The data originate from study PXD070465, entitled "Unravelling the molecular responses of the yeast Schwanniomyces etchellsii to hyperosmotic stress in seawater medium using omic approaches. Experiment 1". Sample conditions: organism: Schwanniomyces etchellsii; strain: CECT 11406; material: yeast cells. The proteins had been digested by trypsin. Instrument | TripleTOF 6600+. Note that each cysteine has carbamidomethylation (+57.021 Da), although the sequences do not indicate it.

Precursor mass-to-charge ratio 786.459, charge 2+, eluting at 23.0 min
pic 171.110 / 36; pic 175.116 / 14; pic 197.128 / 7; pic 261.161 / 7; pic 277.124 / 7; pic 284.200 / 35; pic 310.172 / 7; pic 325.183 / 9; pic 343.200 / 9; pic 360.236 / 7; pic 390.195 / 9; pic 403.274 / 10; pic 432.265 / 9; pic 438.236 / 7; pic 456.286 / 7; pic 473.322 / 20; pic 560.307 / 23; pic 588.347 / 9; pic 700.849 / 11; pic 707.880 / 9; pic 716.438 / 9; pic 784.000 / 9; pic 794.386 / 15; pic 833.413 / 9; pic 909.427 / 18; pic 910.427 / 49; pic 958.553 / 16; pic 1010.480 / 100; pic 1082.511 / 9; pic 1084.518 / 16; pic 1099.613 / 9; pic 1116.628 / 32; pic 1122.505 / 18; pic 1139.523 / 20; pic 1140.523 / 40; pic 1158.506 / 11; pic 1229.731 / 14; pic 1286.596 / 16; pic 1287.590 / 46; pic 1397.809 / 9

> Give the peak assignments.
b2+ (171.110); y1+ (175.116); b4-H2O+ (325.183); b4+ (343.200); y3+ (360.236); b5+ (456.286); y4+ (473.322); y5+ (588.347); y6+ (716.438); y8+ (958.553); b11+ (1099.613); y10+ (1116.628); y11+ (1229.731); b14+ (1397.809)

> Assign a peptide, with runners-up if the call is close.
1. GLATISAEIKDLGKR 99%